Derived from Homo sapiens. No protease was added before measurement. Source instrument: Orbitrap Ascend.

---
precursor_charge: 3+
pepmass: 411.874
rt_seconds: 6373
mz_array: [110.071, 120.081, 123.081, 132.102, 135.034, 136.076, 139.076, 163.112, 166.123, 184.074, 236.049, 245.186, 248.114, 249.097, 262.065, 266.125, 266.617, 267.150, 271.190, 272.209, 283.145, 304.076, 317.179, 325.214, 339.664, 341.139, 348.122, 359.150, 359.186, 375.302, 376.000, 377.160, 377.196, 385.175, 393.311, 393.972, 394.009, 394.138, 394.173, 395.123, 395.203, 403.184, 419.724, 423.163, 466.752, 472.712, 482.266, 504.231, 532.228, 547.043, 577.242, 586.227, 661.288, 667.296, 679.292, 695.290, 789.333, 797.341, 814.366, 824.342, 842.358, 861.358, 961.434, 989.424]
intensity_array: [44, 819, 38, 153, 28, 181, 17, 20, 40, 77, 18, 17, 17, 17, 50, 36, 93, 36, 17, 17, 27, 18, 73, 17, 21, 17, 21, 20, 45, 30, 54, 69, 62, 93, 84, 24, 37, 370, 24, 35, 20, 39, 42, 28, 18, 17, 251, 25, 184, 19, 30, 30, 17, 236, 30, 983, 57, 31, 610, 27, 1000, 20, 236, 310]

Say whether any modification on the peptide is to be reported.
Nope.

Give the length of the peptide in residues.
9 residues in total.

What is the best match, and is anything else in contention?
HQHEYFFLI - 99%

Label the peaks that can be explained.
110.071 immonium H
120.081 immonium F
132.102 y1
136.076 immonium Y
245.186 y2
248.114 b2-H2O
249.097 b2-NH3
266.125 b2
266.617 b4++
385.175 b3-H2O
403.184 b3
504.231 a4
532.228 b4
577.242 internal HEYF
667.296 a5
695.290 b5
814.366 a6
824.342 b6-H2O
842.358 b6
961.434 a7
989.424 b7

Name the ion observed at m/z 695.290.
m/z: 695.290 | Ion: b5 | Description: the first 5 residues (HQHEY), charge 1+

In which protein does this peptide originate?
Acyl-CoA 6-desaturase (FADS2, O95864), residues 261 to 269.